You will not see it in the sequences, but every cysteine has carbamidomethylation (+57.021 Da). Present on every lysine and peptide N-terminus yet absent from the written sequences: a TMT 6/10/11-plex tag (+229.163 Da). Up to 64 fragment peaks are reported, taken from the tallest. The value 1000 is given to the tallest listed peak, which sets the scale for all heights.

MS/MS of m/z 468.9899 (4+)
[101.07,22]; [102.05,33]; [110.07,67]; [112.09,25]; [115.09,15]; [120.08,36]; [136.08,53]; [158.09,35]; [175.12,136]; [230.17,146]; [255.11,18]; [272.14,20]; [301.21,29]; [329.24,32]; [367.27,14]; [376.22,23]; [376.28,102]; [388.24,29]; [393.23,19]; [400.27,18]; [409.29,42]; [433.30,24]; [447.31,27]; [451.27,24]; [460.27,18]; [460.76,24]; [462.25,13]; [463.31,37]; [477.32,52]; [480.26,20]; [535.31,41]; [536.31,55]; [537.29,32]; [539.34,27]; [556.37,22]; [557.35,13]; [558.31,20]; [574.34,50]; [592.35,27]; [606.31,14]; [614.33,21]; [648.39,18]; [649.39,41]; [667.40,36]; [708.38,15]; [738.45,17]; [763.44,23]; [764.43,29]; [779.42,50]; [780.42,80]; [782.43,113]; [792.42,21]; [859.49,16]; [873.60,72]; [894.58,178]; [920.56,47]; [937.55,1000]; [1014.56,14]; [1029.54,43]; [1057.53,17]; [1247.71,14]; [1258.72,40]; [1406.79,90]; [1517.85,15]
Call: AEQPHQHAMYYLR
ID confidence: highly likely
PTMs: only the fixed ones | Formula: C81[13C]4H126N23[15N]O22S | Mass error: +0.1 ppm | Cleavages seen: 7 of 12 | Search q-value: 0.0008 | Protein match: Insulin-degrading enzyme (IDE, P14735) | Position in protein: 675-687 | Organism: Homo sapiens
Fragment ions: 101.07 is immonium Q; 102.05 is immonium E; 110.07 is immonium H; 112.09 is immonium R-NH3; 136.08 is immonium Y; 158.09 is y1-NH3; 175.12 is y1; 230.17 is whole tag; 301.21 is b1; 451.27 is y3; 558.31 is b3; 614.33 is y4; 764.43 is a5; 792.42 is b5; 1029.54 is a7; 1057.53 is b7

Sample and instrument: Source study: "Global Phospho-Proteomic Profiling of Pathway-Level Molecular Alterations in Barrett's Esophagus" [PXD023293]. Origin (species): Homo sapiens. The sample: material: esophageal biopsy; multiplexed: Barrett's esophagus, paired adjacent normal and non-Barrett's control biopsies. Protein cleavage by trypsin. The instrument was Q Exactive HF-X. Fragment peaks have been charge-reduced to 1+ wherever their charge could be determined.